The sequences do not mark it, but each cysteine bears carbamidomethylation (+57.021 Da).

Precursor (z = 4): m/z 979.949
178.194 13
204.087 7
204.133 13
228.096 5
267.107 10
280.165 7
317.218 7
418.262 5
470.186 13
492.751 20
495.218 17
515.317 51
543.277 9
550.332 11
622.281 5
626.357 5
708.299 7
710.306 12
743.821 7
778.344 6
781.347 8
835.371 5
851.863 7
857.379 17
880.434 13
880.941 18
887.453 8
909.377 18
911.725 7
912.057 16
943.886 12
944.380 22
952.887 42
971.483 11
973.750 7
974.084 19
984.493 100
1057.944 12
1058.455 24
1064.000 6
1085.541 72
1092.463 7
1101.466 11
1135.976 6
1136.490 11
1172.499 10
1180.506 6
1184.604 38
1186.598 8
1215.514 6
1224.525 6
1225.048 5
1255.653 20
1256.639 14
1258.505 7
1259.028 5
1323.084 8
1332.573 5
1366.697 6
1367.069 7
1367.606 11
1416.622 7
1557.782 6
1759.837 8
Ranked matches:
1. HEEVSQFKEEGDASEDSPLSSASSQAVTPDEQPTLGK, probability 99%
Mods: none
Formula: C163H254N44O68
Intensity explained: 76%
Taxon: Homo sapiens
Precursor neutral mass: 3915.767 Da
Annotated peaks: 984.493 -> y9+, 1085.541 -> y10+, 515.317 -> y5+, 952.887 -> b17++, 1184.604 -> y11+, 1058.455 -> b19++ 13C, 944.380 -> b17-NH3++, 1255.653 -> y12+, 492.751 -> y9++, 909.377 -> b16++, 495.218 -> b4+, 857.379 -> b7+, 912.057 -> b26+++ 13C, 204.133 -> y2+, 470.186 -> internal-PDEQ, 710.306 -> b6+, 943.886 -> b17-H2O++, 1057.944 -> b19++, 1136.490 -> b21-NH3++, 1101.466 -> b20++, 267.107 -> b2+, 543.277 -> y10++, 887.453 -> y8+, 743.821 -> b13++, 317.218 -> y3+, 911.725 -> b26+++, 851.863 -> b15++, 1092.463 -> b20-H2O++, 708.299 -> b12++, 1367.069 -> b26++, 1416.622 -> b27++, 1180.506 -> b22++, 1135.976 -> b21-H2O++, 1557.782 -> y15+, 1366.697 -> y13-NH3+, 1215.514 -> b23-NH3++, 778.344 -> b14-H2O++, 622.281 -> b10++, 626.357 -> y6-NH3+, 1259.028 -> b24-NH3++, 418.262 -> y4+

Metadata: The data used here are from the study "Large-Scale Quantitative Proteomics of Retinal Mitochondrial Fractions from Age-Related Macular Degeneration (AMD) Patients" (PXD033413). The sample under study is from Homo sapiens. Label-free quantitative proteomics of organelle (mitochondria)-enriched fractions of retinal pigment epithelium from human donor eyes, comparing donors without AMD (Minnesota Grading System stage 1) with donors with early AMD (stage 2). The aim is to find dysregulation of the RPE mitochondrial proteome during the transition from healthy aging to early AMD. Sample conditions: material: retinal pigment epithelium, organelle-enriched fraction; clinical group: no AMD (Minnesota Grading System stage 1). Cleavage enzyme: trypsin. The mass spectrometer used for acquisition was Orbitrap Fusion Lumos.